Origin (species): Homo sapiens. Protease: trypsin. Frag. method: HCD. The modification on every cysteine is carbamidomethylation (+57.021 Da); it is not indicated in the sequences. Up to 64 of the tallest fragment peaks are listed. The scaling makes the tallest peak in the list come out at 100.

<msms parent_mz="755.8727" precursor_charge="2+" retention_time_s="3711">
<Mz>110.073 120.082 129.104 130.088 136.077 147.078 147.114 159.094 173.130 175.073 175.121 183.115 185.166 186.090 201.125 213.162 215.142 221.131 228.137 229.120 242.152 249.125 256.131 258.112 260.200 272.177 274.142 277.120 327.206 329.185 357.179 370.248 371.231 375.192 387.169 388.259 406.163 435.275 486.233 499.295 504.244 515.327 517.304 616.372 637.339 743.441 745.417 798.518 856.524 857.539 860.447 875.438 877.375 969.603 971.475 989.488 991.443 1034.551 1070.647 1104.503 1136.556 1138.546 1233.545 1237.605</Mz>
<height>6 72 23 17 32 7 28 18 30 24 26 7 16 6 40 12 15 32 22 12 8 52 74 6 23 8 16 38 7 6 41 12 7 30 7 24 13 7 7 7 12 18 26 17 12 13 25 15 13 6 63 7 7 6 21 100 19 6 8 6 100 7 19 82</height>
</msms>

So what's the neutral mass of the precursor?
Neutral mass = 2 × (m/z − 1.00728) = 1509.731 Da.

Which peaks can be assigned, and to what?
{"y9": 1136.556, "y8": 989.488, "y10": 1237.605, "b3-H2O": 256.131, "immonium F": 120.082, "y7": 860.447, "internal TF": 249.125, "b4-H2O": 357.179, "internal VT": 201.125, "internal FE": 277.120, "internal TF-CO": 221.131, "internal VT-CO": 173.130, "b4": 375.192, "y1": 147.114, "y4": 517.304, "y6": 745.417, "y3": 388.259, "b2": 175.073, "y1-H2O": 129.104, "y2": 260.200, "y8-H2O": 971.475, "b11-H2O": 1233.545, "y1-NH3": 130.088, "y5": 616.372, "b3": 274.142, "y3-H2O": 370.248, "internal EV": 229.120, "b5-H2O": 504.244, "internal QI": 242.152, "y3-NH3": 371.231, "internal VT-H2O": 183.115, "a2": 147.078, "y4-H2O": 499.295, "internal EQ": 258.112}

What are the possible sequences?
- SSVTFEDEVEQIK (confidence 0.99)

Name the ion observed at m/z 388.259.
m/z 388.259, ion y3, the last 3 residues (QIK), charge 1+.

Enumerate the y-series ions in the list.
y1, y2, y3, y4, y5, y6, y7, y8, y9 and y10.

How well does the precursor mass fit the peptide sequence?
We calculate m/z 755.8672, so the error is +7.3 ppm.